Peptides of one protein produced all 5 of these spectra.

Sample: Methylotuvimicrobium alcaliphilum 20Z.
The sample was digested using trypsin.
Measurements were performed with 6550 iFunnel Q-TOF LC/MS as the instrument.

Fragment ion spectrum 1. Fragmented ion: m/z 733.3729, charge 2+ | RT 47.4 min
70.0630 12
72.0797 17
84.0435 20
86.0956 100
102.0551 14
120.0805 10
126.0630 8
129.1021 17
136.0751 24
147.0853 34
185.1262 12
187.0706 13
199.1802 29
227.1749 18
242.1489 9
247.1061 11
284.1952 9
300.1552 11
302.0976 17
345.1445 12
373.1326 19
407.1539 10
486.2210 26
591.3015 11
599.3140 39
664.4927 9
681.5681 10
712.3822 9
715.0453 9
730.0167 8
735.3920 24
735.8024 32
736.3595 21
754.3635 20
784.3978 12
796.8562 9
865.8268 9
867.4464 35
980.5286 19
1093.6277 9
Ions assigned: [(591.3015, "y5"), (754.3635, "y6 +Y"), (867.4464, "y7 +I"), (980.5286, "y8 +I"), (1093.6277, "y9 +L"), (187.0706, "b2 +GE"), (302.0976, "b3 +D"), (373.1326, "b4 +A"), (486.2210, "b5 +L"), (599.3140, "b6 +I"), (712.3822, "b7 +I"), (129.1021, "y1-18"), (736.3595, "y6-18"), (199.1802, "int(LI-28)"), (227.1749, "int(LI)"), (300.1552, "int(DAL)"), (84.0435, "immonium E-18"), (86.0956, "immonium L/I"), (102.0551, "immonium E"), (136.0751, "immonium Y")]
Suggested sequence: GEDALIIYDDLTK 99%

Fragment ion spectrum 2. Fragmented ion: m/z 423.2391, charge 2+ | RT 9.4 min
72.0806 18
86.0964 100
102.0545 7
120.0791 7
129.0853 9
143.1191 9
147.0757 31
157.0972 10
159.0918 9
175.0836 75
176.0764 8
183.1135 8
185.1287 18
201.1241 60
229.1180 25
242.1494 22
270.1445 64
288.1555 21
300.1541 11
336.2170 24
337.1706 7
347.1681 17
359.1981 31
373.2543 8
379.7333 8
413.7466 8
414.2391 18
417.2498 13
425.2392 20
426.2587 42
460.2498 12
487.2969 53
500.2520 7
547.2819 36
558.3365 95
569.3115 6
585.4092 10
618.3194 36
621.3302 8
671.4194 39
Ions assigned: [(373.2543, "y3 +VVR"), (487.2969, "y4 +N"), (558.3365, "y5 +A"), (671.4194, "y6 +I"), (336.2170, "y6^2"), (379.7333, "y7^2 +S"), (288.1555, "b3 +SSI"), (359.1981, "b4 +A"), (270.1445, "b3-18"), (147.0757, "a2"), (414.2391, "precursor-18^2"), (183.1135, "int(SI-18)"), (185.1287, "int(IA)"), (201.1241, "int(SI)"), (72.0806, "immonium V"), (86.0964, "immonium L/I")]
Suggested sequence: SSIANVVR 90%

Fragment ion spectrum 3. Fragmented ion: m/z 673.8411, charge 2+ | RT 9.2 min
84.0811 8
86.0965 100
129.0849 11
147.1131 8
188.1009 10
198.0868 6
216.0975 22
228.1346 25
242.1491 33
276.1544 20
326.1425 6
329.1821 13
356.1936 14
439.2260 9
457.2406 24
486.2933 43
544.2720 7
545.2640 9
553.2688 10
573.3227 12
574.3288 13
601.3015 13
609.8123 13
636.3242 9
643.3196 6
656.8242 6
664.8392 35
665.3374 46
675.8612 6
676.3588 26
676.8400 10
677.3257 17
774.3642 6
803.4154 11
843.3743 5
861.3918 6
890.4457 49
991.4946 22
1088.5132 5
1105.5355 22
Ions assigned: [(147.1131, "y1 +K"), (276.1544, "y2 +E"), (486.2933, "y4 +PI"), (573.3227, "y5 +S"), (803.4154, "y7 +ET"), (890.4457, "y8 +S"), (991.4946, "y9 +T"), (1105.5355, "y10 +N"), (553.2688, "y10^2"), (609.8123, "y11^2 +I"), (242.1491, "b3 +GAI"), (356.1936, "b4 +N"), (457.2406, "b5 +T"), (544.2720, "b6 +S"), (774.3642, "b8 +ET"), (861.3918, "b9 +S"), (329.1821, "y6-17^2"), (1088.5132, "y10-17"), (601.3015, "y11-17^2"), (636.3242, "y12-18^2"), (439.2260, "b5-18"), (843.3743, "b9-18"), (664.8392, "precursor-18^2"), (665.3374, "precursor-17^2"), (188.1009, "int(NT-28)"), (198.0868, "int(NT-18)"), (216.0975, "int(NT)"), (228.1346, "int(IN)"), (84.0811, "immonium K-17"), (86.0965, "immonium L/I")]
Suggested sequence: GAINTSETSPIEK 99%

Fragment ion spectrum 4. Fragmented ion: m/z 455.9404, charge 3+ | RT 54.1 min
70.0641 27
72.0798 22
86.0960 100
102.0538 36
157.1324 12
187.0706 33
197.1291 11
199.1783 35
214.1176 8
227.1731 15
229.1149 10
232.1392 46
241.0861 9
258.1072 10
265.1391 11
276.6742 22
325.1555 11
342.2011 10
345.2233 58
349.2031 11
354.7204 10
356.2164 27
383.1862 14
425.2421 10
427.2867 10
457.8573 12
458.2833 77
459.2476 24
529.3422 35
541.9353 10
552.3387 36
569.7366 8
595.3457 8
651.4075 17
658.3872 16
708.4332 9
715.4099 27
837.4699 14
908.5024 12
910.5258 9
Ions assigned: [(232.1392, "y2 +GR"), (345.2233, "y3 +L"), (529.3422, "y5 +AL"), (658.3872, "y6 +E"), (715.4099, "y7 +G"), (227.1731, "b2 +IL"), (356.2164, "b3 +E"), (552.3387, "b5 +VP"), (651.4075, "b6 +V"), (708.4332, "b7 +G"), (837.4699, "b8 +E"), (908.5024, "b9 +A"), (349.2031, "y7-18^2"), (199.1783, "a2"), (187.0706, "int(GE)"), (197.1291, "int(VP)"), (258.1072, "int(GEA)"), (342.2011, "int(LEV)"), (70.0641, "immonium P"), (72.0798, "immonium V"), (86.0960, "immonium L/I"), (102.0538, "immonium E")]
Suggested sequence: ILEVPVGEALLGR 99%

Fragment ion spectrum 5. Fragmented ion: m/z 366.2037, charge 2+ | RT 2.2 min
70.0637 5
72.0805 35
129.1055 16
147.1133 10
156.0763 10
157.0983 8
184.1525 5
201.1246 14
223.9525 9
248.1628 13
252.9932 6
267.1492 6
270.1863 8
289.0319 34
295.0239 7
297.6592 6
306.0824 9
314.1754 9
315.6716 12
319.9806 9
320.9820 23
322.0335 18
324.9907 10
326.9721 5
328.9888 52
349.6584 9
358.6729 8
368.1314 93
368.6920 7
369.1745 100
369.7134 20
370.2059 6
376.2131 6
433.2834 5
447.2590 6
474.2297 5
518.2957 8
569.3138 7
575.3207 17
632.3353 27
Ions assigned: [(147.1133, "y1 +K"), (248.1628, "y2 +T"), (376.2131, "y3 +Q"), (447.2590, "y4 +A"), (518.2957, "y5 +A"), (575.3207, "y6 +G"), (632.3353, "y7 +G"), (157.0983, "b2 +VG"), (267.1492, "b4-18"), (129.1055, "a2"), (72.0805, "immonium V")]
Suggested sequence: VGGAAQTK 99%

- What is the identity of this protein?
  ATP synthase subunit alpha (atpA, G4SWW7).

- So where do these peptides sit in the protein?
  ILEVPVGEALLGR (94-106), GAINTSETSPIEK (119-131), SSIANVVR (203-210), GEDALIIYDDLTK (253-265), VGGAAQTK (377-384).

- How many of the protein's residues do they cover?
  The coverage comes to 55 of 513 residues, or 11%.